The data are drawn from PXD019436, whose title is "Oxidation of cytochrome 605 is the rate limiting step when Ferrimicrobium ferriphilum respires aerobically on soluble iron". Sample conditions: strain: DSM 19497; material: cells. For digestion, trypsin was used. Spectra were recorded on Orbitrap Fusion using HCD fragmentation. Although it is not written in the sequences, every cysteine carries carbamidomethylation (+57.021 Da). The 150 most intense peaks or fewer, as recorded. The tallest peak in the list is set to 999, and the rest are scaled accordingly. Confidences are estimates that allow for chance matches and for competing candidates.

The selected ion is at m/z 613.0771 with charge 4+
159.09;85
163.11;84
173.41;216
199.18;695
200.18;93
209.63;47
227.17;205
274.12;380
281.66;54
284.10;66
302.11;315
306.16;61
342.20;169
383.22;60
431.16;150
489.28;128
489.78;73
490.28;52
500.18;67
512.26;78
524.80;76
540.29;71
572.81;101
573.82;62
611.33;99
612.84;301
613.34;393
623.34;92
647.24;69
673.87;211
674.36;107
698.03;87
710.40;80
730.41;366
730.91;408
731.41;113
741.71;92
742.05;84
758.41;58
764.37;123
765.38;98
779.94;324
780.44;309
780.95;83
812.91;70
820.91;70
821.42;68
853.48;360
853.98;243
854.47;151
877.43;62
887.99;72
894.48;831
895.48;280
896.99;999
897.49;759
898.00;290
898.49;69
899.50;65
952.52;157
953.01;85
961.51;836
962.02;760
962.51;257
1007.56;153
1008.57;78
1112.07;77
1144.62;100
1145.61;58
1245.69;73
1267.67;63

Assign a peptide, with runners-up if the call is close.
LIDWESFVLTTHLPSVVEHAR
Posterior probability: 99%

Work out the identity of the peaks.
y16^2+ 896.99; y17^2+ 961.51; y8 894.48; y17^2+ M+1 962.02; y16^2+ M+1 897.49; a2 199.18; y13^2+ M+1 730.91; internal DW-28 274.12; y13^2+ 730.41; y15^2+ 853.48; y14^2+ 779.94; internal DW 302.11; y14^2+ M+1 780.44; y16^2+ M+2 898.00; y8 M+1 895.48; y17^2+ M+2 962.51; y15^2+ M+1 853.98; y12^2+ 673.87; b2 227.17; b3 342.20; y17-18^2+ 952.52; y9 1007.56; y15^2+ M+2 854.47; internal DWE 431.16; y13^2+ M+2 731.41; y10^2+ 572.81; y10 1144.62; y5 611.33; a2 M+1 200.18; y11^2+ 623.34; y19^3+ 741.71; immonium W 159.09; y17-17^2+ 953.01; y19^3+ M+1 742.05; y6 710.40; y4 512.26; y9 M+1 1008.57; y19^2+ 1112.07; y11 1245.69; y16-18^2+ 887.99; y16^2+ M+3 898.49; y5^2+ 306.16; y3 383.22; y10 M+1 1145.61

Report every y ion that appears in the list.
y3, y4, y5, y6, y8, y9, y10, y11, y12, y13, y14, y15, y16, y17 and y19.